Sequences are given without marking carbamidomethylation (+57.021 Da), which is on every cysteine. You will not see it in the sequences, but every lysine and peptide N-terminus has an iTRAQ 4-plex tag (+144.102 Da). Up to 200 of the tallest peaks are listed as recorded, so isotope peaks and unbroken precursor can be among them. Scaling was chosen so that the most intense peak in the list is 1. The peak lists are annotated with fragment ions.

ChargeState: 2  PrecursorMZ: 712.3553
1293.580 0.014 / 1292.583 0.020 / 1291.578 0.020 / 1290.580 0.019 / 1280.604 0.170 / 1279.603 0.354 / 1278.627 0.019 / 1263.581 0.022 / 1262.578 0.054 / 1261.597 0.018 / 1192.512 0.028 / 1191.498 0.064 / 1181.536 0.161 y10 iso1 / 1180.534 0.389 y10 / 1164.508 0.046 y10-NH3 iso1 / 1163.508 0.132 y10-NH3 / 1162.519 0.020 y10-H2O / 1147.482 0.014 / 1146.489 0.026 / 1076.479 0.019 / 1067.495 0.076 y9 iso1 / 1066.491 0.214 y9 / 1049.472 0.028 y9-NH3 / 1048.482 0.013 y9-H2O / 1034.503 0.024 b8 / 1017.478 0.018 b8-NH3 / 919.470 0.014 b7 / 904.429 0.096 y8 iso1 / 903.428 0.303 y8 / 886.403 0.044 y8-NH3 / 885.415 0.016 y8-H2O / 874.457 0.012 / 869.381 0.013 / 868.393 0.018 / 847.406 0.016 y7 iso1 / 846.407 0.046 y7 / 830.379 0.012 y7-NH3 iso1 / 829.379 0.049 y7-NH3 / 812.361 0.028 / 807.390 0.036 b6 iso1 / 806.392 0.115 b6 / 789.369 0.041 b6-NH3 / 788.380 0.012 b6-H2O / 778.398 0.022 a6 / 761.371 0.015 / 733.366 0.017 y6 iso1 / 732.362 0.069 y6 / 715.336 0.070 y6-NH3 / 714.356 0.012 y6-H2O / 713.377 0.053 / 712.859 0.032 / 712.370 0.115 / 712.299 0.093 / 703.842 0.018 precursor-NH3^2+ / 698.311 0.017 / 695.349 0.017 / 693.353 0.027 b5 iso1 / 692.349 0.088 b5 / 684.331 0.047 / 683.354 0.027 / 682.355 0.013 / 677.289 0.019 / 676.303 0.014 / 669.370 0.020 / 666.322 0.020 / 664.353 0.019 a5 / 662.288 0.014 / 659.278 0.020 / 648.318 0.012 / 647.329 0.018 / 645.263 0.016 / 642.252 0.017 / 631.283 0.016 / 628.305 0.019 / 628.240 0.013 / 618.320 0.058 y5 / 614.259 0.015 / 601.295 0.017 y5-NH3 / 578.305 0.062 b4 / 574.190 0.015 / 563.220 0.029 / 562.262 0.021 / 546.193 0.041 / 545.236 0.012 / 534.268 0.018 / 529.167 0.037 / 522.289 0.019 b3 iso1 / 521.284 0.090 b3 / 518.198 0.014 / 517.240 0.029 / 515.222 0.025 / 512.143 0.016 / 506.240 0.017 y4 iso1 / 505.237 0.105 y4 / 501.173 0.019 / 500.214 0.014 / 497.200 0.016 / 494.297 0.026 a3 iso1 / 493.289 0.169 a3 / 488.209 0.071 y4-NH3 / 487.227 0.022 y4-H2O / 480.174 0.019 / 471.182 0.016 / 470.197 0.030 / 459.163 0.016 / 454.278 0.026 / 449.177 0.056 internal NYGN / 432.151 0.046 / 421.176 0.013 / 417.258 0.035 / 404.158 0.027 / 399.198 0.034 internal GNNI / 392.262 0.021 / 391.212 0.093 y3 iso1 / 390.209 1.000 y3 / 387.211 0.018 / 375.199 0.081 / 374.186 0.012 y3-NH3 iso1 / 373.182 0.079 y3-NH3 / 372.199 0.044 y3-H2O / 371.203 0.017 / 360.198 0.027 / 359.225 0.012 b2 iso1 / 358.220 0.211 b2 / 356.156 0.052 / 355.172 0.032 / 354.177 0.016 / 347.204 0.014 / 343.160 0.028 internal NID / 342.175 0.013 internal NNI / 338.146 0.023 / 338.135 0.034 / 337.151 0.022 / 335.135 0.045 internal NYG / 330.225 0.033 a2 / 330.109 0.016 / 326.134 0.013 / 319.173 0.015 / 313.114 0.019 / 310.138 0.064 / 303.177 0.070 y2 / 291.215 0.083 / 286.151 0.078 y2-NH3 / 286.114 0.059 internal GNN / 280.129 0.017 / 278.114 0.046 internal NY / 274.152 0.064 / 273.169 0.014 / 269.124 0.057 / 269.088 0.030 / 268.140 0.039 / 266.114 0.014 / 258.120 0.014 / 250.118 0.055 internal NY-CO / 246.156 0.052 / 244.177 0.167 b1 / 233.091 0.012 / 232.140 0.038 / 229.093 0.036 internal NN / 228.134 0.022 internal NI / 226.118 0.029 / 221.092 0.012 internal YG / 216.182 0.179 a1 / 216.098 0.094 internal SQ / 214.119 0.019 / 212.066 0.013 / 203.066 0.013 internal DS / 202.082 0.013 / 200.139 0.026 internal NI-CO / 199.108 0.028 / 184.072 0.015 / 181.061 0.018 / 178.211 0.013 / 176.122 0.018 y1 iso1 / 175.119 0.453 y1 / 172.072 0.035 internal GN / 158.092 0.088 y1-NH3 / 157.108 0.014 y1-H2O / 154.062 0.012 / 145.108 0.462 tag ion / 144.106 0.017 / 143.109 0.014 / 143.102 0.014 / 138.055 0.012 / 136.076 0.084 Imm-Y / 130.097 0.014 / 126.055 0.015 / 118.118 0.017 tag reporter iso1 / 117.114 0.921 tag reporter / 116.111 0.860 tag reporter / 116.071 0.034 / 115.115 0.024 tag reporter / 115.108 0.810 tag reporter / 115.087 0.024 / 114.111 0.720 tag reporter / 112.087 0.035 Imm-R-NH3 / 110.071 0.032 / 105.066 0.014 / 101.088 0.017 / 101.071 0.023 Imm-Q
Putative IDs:
* VNYGNNIDSQR (99%)
Theoretical neutral mass: 1422.6973 Da
Error: -0.9 ppm
Explained intensity: 75%
Bonds covered: 10 of 10
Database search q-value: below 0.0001
Neutral mass: 1422.696 Da
Residues whose order the peaks leave open: none

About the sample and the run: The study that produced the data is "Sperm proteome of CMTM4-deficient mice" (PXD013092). Sample organism: Mus musculus. The sample: material: sperm; itraq mix: Cmtm4 knockout and wild type. Enzyme: trypsin. The mass spectrometer used for acquisition was Q Exactive.